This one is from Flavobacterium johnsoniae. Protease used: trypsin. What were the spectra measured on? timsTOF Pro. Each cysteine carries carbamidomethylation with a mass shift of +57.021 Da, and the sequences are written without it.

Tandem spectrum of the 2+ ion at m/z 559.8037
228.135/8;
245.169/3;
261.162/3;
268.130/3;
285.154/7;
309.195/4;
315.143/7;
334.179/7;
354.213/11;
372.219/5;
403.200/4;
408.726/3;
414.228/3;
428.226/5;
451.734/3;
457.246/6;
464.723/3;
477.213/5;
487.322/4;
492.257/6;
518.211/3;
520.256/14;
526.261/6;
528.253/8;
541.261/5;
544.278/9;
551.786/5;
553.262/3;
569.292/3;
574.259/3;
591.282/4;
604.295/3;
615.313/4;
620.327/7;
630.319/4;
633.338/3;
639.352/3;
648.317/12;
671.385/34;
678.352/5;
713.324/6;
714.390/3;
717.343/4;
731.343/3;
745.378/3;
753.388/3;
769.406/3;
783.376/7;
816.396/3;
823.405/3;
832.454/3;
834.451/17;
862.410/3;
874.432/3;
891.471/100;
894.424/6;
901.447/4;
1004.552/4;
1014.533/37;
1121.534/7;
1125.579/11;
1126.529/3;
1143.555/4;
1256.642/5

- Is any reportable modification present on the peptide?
  Nope.

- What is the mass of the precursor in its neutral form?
  By the relation M = (m/z − 1.00728) × 2, M is 1117.593 Da.

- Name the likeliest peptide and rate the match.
  NIGYLWQPK (99%)

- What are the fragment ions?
  891.471  y7
671.385  y5
834.451  y6
520.256  int GYLW
354.213  y3-H2O
544.278  b5-NH3
228.135  b2
285.154  b3
428.226  int LWQ
372.219  y3
1004.552  y8
268.130  b3-NH3
874.432  y7-NH3

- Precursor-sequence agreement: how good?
  The expected m/z is 559.8033, making the error +0.7 ppm.

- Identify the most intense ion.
  At m/z 891.471: y7, corresponding to the last 7 residues (GYLWQPK), charge 1+.

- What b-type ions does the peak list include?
  b2 and b3.